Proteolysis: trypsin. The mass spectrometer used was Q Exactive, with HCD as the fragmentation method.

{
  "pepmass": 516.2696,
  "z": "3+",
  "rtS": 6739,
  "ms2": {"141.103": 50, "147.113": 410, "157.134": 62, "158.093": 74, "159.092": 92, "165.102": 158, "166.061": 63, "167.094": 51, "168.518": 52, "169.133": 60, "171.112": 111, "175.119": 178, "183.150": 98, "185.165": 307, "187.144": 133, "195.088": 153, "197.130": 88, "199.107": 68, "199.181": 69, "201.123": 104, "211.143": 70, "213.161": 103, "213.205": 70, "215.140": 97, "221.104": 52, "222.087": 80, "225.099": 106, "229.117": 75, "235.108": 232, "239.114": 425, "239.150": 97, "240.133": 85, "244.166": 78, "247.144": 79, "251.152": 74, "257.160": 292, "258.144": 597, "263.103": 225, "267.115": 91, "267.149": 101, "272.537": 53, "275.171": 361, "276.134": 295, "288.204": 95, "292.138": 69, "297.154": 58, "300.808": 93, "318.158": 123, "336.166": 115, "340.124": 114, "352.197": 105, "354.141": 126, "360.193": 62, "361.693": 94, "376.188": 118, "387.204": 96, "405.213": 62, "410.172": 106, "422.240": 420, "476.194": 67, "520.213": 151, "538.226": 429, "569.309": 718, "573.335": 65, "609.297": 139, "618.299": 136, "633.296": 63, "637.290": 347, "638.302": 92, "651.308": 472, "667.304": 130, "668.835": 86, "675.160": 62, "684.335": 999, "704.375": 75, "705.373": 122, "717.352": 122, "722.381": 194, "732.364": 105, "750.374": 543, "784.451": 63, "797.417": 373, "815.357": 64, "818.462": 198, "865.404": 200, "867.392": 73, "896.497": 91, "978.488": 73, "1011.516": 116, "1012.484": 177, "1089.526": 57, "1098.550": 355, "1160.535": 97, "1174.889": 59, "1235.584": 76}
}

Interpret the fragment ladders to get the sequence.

The neutral mass of the precursor (m/z 516.2696, 3+) is 1545.787 Da.

Reading the y ions from the C-terminus, with water plus a proton (19.018) as the start:
y1 147.113: +128.095 = K
y2 275.171: +128.058 = Q
y3 422.240: +147.069 = F
y4 569.309: +147.069 = F
y5 684.335: +115.026 = D
y6 797.417: +113.082 = L/I
y7 896.497: +99.080 = V
y8 1011.516: +115.019 = D
y9 1098.550: +87.034 = S
Subtract the last y ion from the whole peptide (MH+): 448.24 = a gap, left open

b fragments, read from the N-terminus, starting with one proton (1.007):
b2 211.143: +210.136 = a gap consistent with L/I + P
b ion 651.308: +440.165 = a gap, left open
b ion 750.374: +99.066 = V
b ion 978.488: +228.114 = a gap consistent with D + L/I, or E + V

Joining the ladders at b 211.143 and y 1098.550: 238.11 = a gap consistent with H + T

These singly charged ions give only part of the sequence: [210.136][238.11]SDVLDFFQK. Read L as L or I.

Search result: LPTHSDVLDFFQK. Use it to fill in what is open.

LP accounts for the 210.136 gap (calc. 210.137).
TH accounts for the 238.11 gap (calc. 238.107).
Whole peptide: calculated 1545.783 Da, measured 1545.787.

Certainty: 99%
Annotated peaks: y5 (684.335) | y4 (569.309) | y2-NH3 (258.144) | b7 (750.374) | b6 (651.308) | internal DFFQ (538.226) | internal TH (239.114) | y3 (422.240) | y1 (147.113) | y6 (797.417) | y2 (275.171) | y9 (1098.550) | internal PTHSDV (637.290) | internal VL-CO (185.165) | internal FQ (276.134) | y2-H2O (257.160) | internal DF-CO (235.108) | internal DF (263.103) | a7 (722.381) | y10-H2O^2 (609.297) | y10^2 (618.299) | y5-NH3 (667.304) | internal PTH-H2O (318.158) | y12^2 (717.352) | internal LDF (376.188) | y8 (1011.516) | internal PTH (336.166) | internal HSD (340.124) | internal PT-CO (171.112) | internal DFF (410.172) | internal HS (225.099) | b7-H2O (732.364) | internal LD-CO (201.123) | internal VL (213.161) | a2 (183.150) | y7 (896.497) | y11^2 (668.835) | y10 (1235.584) | internal LD (229.117) | b9 (978.488) | b2 (211.143) | internal PT (199.107) | b6-H2O (633.296) | y3-NH3 (405.213) | internal TH-H2O (221.104)